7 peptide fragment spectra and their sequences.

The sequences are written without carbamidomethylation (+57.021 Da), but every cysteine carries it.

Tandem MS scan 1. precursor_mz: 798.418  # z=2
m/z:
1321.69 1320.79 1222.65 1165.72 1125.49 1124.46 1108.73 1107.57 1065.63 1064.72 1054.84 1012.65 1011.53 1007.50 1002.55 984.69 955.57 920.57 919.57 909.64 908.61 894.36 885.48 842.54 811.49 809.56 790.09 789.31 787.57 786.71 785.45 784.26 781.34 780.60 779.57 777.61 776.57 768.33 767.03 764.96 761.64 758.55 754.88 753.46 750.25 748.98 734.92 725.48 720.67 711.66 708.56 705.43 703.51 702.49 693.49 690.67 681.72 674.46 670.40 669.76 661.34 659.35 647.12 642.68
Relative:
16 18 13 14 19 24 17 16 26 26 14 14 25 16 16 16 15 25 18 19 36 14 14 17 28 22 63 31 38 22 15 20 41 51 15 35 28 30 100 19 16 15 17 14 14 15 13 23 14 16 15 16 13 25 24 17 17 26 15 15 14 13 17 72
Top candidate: ESITTGVVTNYGLNK
ID confidence: 0.99
Not ruled out: n/a
Measured neutral mass: 1594.821 Da
Ion assignments:
670.40 → b7-H2O
708.56 → y6
787.57 → b8
789.31 → p-H2O²⁺
809.56 → y7
908.61 → y8
909.64 → y8 M+1
984.69 → b10-H2O
1002.55 → b10
1007.50 → y9
1064.72 → y10
1165.72 → y11 or b11
1222.65 → b12

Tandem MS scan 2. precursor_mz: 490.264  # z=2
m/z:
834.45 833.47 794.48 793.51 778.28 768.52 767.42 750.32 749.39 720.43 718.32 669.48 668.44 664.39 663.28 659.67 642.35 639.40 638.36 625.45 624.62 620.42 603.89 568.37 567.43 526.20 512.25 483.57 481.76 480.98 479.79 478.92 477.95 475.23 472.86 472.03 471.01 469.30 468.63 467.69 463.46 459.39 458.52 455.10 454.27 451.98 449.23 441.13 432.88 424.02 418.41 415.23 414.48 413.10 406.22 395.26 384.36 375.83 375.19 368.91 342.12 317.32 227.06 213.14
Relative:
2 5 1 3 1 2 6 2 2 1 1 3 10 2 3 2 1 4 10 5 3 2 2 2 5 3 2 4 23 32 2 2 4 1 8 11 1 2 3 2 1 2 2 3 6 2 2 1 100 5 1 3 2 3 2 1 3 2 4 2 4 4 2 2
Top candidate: DPEALHGLK
ID confidence: 0.99
Not ruled out: n/a
Measured neutral mass: 978.513 Da
Ion assignments:
317.32 → y3
342.12 → b3
384.36 → y7²⁺
413.10 → b4
432.88 → y8²⁺
454.27 → y4
480.98 → p-H2O²⁺
526.20 → b5
567.43 → y5
568.37 → y5 M+1
638.36 → y6
639.40 → y6 M+1
663.28 → b6
664.39 → b6 M+1
749.39 → y7-H2O
767.42 → y7
768.52 → y7 M+1
833.47 → b8
834.45 → b8 M+1

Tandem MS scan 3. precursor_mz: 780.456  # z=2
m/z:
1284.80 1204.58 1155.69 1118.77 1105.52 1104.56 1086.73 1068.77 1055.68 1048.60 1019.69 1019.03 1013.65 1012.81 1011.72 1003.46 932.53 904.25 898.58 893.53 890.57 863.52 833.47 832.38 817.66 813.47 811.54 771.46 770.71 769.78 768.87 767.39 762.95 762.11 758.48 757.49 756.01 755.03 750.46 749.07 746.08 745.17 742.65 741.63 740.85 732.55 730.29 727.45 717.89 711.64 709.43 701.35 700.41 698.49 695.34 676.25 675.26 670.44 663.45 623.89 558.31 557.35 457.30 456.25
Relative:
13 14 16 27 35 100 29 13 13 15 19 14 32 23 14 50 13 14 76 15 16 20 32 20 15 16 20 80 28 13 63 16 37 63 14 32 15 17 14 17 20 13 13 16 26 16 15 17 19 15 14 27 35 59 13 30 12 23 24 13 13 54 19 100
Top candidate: GLTAVVDAYLTPVIK
ID confidence: 0.99
Not ruled out: n/a
Measured neutral mass: 1558.897 Da
Ion assignments:
456.25 → y4
457.30 → y4 M+1
557.35 → y5
558.31 → y5 M+1
670.44 → y6
695.34 → y13²⁺
709.43 → b8-H2O
727.45 → b8
771.46 → p-H2O²⁺
833.47 → y7
890.57 → b9
1003.46 → b10
1019.69 → y9
1104.56 → b11
1105.52 → b11 M+1

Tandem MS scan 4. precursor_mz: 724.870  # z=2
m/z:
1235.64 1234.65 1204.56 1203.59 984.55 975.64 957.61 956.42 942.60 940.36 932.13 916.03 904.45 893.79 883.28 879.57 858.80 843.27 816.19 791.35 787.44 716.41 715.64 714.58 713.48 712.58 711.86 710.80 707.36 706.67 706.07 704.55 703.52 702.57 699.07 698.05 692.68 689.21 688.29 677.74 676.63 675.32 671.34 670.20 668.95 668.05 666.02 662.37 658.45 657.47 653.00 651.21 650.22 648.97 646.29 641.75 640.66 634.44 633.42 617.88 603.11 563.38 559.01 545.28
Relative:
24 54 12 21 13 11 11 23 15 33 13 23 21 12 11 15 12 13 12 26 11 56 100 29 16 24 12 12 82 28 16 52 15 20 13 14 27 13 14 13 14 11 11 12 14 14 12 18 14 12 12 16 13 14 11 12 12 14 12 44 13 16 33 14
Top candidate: TLSNELEVVEGMK
ID confidence: 0.90
Not ruled out: n/a
Measured neutral mass: 1447.725 Da
Ion assignments:
545.28 → b5
563.38 → y5
617.88 → y11²⁺
658.45 → b6
662.37 → y6
715.64 → p-H2O²⁺
787.44 → b7
791.35 → y7
904.45 → y8
1234.65 → y11
1235.64 → y11 M+1

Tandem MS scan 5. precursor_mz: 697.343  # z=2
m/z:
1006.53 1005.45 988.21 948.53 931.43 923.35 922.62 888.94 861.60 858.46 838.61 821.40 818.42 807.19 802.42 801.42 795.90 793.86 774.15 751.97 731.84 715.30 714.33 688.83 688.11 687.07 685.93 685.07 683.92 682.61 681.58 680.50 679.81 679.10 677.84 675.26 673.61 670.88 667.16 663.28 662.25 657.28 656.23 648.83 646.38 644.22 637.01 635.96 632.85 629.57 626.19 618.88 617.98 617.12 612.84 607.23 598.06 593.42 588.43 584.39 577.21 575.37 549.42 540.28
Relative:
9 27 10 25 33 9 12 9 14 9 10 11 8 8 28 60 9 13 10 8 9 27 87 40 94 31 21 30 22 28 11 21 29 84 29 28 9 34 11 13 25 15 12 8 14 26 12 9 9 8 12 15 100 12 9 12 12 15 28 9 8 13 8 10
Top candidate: LSSTGFSPPMVDR
ID confidence: 0.90
Not ruled out: n/a
Measured neutral mass: 1392.671 Da
Ion assignments:
688.11 → p-H2O²⁺
714.33 → y6
715.30 → y6 M+1
801.42 → y7
802.42 → y7 M+1
948.53 → y8
1005.45 → y9 or b10

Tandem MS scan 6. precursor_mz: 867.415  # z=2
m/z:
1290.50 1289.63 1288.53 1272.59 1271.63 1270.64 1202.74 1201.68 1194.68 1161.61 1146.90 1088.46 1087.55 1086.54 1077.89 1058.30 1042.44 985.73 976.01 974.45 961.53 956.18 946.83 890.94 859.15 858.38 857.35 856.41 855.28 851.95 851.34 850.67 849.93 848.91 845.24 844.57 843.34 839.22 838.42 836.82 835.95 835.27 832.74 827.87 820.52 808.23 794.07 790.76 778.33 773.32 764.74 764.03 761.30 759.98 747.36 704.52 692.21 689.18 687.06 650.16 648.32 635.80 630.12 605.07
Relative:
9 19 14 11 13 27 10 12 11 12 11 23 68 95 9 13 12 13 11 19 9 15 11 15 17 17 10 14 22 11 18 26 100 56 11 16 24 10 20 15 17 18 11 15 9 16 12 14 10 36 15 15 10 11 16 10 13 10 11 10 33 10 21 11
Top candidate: ATGDTSDPSETVQNALK
ID confidence: 0.90
Not ruled out: n/a
Measured neutral mass: 1732.815 Da
Ion assignments:
630.12 → b7-H2O
648.32 → b7
773.32 → y7
858.38 → p-H2O²⁺
961.53 → b10
1086.54 → y10
1087.55 → y10 M+1
1161.61 → b12
1201.68 → y11
1202.74 → y11 M+1
1288.53 → y12
1289.63 → b13
1290.50 → b13 M+1

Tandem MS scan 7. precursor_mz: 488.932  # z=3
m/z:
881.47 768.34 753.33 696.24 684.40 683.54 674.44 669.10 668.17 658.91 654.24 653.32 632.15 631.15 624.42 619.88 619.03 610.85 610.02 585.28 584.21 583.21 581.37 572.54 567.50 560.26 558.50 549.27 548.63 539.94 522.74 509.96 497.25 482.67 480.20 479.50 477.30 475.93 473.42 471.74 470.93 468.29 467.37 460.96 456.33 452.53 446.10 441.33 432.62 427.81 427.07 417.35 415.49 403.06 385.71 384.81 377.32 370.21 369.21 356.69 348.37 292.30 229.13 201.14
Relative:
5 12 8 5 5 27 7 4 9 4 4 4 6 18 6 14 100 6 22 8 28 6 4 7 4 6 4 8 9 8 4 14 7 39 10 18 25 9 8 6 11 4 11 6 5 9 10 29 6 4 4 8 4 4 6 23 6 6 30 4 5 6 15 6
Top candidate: AIAIEVDGHLSPSR
ID confidence: 0.85
Not ruled out: n/a
Measured neutral mass: 1463.774 Da
Ion assignments:
369.21 → b4
370.21 → b4 M+1
377.32 → y7²⁺
446.10 → y4
480.20 → b5-H2O
548.63 → y10²⁺
696.24 → y6
753.33 → y7

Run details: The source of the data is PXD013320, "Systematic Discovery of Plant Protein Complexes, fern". The biological material was derived from Ceratopteris richardii. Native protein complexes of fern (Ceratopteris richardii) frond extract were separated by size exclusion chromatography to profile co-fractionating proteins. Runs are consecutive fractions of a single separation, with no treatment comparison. The peptides come from proteins digested with trypsin. Data acquired on Orbitrap Fusion. Fragment tolerance: 0.5 m/z.